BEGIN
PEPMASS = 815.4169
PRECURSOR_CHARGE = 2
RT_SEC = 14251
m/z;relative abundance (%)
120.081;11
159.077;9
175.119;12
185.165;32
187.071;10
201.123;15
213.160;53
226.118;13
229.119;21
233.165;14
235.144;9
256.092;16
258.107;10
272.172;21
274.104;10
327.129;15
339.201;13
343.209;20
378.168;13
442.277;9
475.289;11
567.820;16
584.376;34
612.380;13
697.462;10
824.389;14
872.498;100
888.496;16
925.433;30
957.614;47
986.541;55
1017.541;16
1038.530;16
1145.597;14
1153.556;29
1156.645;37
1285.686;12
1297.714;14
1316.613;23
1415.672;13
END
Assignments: 175.119 y1 +R, 272.172 y2 +P, 343.209 y3 +A, 442.277 y4 +V, 612.380 y6 +GL, 872.498 y8 +PY, 986.541 y9 +N, 1156.645 y11 +GL, 1285.686 y12 +E, 187.071 b2 +DA, 274.104 b3 +S, 256.092 b3-H2O, 327.129 b4-H2O, 159.077 a2, 185.165 int(LV-CO), 213.160 int(LV), 258.107 int(AEG)
Best match: DASAEGLNPYGLVAPR
Certainty: 0.99
Modified residues: none
Calculated mass: 1628.8158 Da
Precursor error: +2.1 ppm
Bonds covered: 11 of 15
Taxon: Homo sapiens
Order not shown by the fragments: D1-A2, G6-L7, P9-Y10, G11-L12

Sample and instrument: The sample was obtained from Homo sapiens. Tandem mass spectra were obtained by HCD.